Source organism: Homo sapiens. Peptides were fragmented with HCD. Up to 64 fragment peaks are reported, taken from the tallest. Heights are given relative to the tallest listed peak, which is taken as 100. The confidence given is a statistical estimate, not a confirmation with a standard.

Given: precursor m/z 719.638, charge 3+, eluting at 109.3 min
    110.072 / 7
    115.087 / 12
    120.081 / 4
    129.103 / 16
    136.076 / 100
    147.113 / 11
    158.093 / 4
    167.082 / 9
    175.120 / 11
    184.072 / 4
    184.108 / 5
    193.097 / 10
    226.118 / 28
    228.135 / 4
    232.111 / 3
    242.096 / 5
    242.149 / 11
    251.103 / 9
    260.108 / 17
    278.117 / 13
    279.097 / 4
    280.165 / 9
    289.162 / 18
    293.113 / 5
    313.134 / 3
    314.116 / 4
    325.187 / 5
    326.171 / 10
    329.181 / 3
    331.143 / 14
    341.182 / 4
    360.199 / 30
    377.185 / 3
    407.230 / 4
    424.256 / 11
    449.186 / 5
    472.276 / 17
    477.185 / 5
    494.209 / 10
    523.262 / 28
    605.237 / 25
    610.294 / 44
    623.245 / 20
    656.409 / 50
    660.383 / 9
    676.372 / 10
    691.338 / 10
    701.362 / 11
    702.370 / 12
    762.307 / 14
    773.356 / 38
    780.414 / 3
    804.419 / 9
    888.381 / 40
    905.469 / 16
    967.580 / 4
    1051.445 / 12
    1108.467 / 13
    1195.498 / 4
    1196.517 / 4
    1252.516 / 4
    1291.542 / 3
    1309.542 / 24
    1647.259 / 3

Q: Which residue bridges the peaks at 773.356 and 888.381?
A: Difference 115.025, in line with aspartate (D) (residue mass 115.027).

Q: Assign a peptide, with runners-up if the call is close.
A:
* QMAYEPQGGSGYDYSYAGGR | 99%

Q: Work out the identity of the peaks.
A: 136.08 = imm(Y), 610.29 = y6, 888.38 = y8, 773.36 = y7, 360.20 = y4, 523.26 = y5, 226.12 = internal PQ, 605.24 = b5-H2O, 1309.54 = y13, 623.25 = b5, 289.16 = y3, 260.11 = b2, 331.14 = b3, 1108.47 = y10, 1051.45 = y9, 175.12 = y1, 494.21 = b4, 251.10 = internal YS, 293.11 = internal YE, 242.10 = b2-H2O, 279.10 = internal YD, 158.09 = y1-NH3, 314.12 = b3-NH3, 1195.50 = y11, 1252.52 = y12, 1291.54 = y13-H2O, 232.11 = a2, 313.13 = b3-H2O

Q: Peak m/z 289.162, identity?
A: Peak m/z 289.162 -> y3: the last 3 residues (GGR), charge 1+.

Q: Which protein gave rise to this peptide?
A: Heterogeneous nuclear ribonucleoprotein K (HNRNPK, P61978), residues 358 to 377.

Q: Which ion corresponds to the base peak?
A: Peak m/z 136.076 -> imm(Y): the immonium ion of tyrosine.

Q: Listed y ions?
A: y1, y3, y4, y5, y6, y7, y8, y9, y10, y11, y12 and y13.